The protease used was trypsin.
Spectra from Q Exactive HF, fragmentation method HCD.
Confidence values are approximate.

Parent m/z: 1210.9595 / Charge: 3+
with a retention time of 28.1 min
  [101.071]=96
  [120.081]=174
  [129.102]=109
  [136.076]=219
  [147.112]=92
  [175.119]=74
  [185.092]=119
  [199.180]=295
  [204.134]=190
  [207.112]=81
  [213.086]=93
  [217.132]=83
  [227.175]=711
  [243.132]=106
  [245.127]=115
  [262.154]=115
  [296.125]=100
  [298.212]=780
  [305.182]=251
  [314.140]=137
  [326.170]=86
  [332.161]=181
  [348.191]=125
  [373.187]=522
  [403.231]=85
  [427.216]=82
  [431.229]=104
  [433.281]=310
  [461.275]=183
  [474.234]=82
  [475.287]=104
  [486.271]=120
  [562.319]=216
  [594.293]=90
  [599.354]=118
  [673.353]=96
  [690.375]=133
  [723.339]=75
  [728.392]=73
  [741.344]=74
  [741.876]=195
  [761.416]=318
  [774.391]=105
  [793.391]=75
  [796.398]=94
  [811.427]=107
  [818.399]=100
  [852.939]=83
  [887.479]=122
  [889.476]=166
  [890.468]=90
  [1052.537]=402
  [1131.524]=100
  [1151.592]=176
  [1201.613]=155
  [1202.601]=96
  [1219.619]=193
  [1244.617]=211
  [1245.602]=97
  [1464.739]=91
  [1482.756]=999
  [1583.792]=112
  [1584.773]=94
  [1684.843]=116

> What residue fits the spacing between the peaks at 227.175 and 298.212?
The gap amounts to 71.037; the matching residue is alanine (A) at residue mass 71.037.

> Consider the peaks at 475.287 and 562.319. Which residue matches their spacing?
The interval measures 87.032 and matches serine (S), residue mass 87.032.

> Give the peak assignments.
y1 +K (147.112) | y2 +G (204.134) | y3 +T (305.182) | y5 +GL (475.287) | y6 +S (562.319) | y7 +Q (690.375) | y8 +A (761.416) | y9 +Q (889.476) | y10 +Y (1052.537) | y11 +V (1151.592) | y14 +PSF (1482.756) | y14^2 (741.876) | y15 +T (1583.792) | y16 +T (1684.843) | b2 +LL (227.175) | b3 +A (298.212) | b4 +Y (461.275) | b6 +PD (673.353) | b7 +T (774.391) | b8 +L (887.479) | b12 (1219.619) | y1-H2O (129.102) | y14-H2O (1464.739) | b12-H2O (1201.613) | a2 (199.180) | a4 (433.281) | internal-PS (185.092) | internal-PD (213.086) | internal-PF-CO (217.132) | internal-LE (243.132) | internal-PF (245.127) | internal-AYP (332.161) | internal-LAY (348.191) | internal-PFQ (373.187) | internal-PDTL (427.216) | internal-PSFV (431.229) | internal-TPFQ (474.234) | internal-PFQL (486.271) | internal-PSFVY (594.293) | internal-PFQLL (599.354) | internal-PFQLLE (728.392) | Imm-Q (101.071) | Imm-F (120.081) | Imm-Y (136.076)

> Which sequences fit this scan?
{"LLAYPDTLGSSTPFQLLETTPSFVYQAQSGLTGK": "99%"}

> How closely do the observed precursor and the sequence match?
A theoretical m/z of 1210.9574 puts the error at +1.7 ppm.